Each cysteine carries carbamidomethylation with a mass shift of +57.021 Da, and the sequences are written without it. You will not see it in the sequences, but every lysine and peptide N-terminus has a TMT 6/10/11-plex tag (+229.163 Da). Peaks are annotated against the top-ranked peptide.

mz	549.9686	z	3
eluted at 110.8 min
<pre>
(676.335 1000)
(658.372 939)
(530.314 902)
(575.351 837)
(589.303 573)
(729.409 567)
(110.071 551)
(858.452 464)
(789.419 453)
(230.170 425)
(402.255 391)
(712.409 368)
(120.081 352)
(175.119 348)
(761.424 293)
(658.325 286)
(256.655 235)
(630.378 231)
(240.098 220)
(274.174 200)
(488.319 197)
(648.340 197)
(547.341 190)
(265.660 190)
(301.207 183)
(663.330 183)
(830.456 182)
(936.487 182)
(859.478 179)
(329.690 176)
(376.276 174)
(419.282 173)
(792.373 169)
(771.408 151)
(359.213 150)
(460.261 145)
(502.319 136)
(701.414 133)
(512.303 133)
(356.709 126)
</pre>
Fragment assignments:
y1 +R 175.119
y4 +SLL 488.319
y5 +S 575.351
y6 +H 712.409
y6^2 356.709
y7 +F 859.478
b1 +E 359.213
b2 +T 460.261
b3 +E 589.303
b4 +S 676.335
b5 +L 789.419
b6 +F 936.487
b4-H2O 658.325
b5-H2O 771.408
a4 648.340
a5 761.424
immonium H 110.071
immonium F 120.081
whole tag 230.170
Peptide: ETESLFHSSLLR, near certain
Modified residues: only the fixed ones; Molecular formula: C70[13C]4H119N18[15N]O23; Intensity explained: 52%; Cleavages seen: 9 of 11; Observed mass: 1646.884 Da; Stretches of unproven order: S9-L11

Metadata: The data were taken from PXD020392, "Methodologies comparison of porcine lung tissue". The sample originates from Sus scrofa domesticus. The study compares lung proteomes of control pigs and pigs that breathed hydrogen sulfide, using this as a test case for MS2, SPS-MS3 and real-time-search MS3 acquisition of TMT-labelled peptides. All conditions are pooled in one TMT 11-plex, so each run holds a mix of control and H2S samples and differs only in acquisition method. Sample details: material: lung tissue; tmt mix: control and hydrogen sulfide inhalation lung samples; fraction: fraction 4. Cleavage enzyme: trypsin. Acquisition: HCD on Orbitrap Fusion Lumos.